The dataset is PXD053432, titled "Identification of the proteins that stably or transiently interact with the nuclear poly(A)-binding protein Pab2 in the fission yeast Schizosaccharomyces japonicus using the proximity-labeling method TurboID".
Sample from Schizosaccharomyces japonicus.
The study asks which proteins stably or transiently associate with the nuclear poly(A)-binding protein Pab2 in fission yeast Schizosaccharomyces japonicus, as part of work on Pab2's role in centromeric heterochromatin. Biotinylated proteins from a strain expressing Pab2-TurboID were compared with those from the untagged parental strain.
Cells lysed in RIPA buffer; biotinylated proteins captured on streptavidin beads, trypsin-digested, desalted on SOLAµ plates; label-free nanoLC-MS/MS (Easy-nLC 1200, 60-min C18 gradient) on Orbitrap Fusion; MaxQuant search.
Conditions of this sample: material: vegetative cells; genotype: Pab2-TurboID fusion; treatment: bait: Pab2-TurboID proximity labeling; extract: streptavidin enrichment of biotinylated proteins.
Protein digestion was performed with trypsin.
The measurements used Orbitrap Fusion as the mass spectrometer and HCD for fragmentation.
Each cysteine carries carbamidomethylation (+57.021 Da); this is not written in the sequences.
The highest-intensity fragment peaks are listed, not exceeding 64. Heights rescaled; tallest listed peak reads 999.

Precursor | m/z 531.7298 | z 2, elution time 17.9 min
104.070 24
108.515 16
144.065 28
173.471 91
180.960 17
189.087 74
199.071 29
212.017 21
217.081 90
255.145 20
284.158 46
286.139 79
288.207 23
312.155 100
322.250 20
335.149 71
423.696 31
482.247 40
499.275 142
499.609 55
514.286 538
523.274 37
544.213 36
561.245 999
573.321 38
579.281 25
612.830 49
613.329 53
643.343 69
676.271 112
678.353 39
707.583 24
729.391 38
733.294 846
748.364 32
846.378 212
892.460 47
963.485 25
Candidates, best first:
1. DTIGDPECR (firm)
PTMs: only the fixed ones; Chemical formula: C41H67N13O18S; Mass error: +0.3 ppm; Backbone bonds with an ion: 5 of 8; Source protein: Elongation factor 3 (tef3, B6K119); Location: 305-313; Taxon: Schizosaccharomyces japonicus; Neutral mass: 1061.445 Da; Stretches of unproven order: D1-T2, P6-E7, C8-R9
Peak assignments:
mz,ion
335.149,y2+
561.245,y4+
676.271,y5+
733.294,y6+
846.378,y7+
423.696,y7++
217.081,b2+
544.213,y4-NH3+
199.071,b2-H2O+
312.155,b3-H2O+
189.087,a2+
286.139,IGD internal